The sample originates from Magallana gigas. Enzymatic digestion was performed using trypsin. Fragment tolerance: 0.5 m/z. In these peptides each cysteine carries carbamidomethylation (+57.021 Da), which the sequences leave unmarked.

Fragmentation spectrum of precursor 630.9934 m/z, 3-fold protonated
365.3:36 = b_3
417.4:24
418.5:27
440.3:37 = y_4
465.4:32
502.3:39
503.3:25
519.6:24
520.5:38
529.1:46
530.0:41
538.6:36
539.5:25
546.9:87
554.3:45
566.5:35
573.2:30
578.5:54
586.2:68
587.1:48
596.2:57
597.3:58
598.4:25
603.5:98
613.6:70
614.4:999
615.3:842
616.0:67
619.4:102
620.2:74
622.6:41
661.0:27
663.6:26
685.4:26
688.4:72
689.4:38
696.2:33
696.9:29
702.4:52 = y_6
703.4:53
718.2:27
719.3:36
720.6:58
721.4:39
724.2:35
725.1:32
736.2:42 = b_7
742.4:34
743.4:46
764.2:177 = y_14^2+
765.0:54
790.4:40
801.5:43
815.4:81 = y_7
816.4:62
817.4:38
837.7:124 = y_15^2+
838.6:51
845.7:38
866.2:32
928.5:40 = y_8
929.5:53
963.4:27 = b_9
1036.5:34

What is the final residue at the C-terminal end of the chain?
Lysine, symbol K.

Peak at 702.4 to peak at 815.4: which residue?
The residue matching the gap of 113.0 is leucine or isoleucine (L/I), residue mass 113.1.

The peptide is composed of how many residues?
17 residues.

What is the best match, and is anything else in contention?
#1 CGFSNAVVQILDFHGVK	fairly high, 90%